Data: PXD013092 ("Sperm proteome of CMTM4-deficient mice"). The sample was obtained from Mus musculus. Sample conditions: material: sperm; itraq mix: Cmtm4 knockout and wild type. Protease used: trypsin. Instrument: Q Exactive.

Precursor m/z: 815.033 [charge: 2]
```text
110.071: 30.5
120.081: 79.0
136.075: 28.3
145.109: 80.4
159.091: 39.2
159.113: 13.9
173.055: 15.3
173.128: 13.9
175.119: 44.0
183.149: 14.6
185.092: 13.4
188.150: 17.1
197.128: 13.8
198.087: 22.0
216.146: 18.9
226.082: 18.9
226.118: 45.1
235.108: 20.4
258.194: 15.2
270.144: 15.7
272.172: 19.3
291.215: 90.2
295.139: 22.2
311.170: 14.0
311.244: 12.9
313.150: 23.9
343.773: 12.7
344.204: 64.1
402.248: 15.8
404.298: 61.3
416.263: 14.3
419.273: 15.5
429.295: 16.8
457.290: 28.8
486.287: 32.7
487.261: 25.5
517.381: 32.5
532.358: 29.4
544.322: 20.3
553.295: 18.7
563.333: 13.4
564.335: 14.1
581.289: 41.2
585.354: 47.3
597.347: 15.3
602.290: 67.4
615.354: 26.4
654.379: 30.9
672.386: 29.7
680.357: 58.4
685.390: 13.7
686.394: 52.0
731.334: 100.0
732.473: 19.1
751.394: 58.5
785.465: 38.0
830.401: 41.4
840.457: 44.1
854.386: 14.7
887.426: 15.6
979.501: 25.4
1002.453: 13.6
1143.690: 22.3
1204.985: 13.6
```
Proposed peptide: (+144.10)-AQLSAAVLTLLIK(+144.10), 0.99
Monoisotopic mass: 1628.0480 Da; Matched intensity: 29%; Cleavages seen: 10 of 12; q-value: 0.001; Order not fixed by the main ion series: L8-L10
Interpreted peaks: whole tag 145.109, a1 188.150, b1 216.146, y1 291.215, b2 344.204, y2 404.298, a3 429.295, b3 457.290, y3 517.381, b4 544.322, b5-H2O 597.347, b5 615.354, b6 686.394, b7 785.465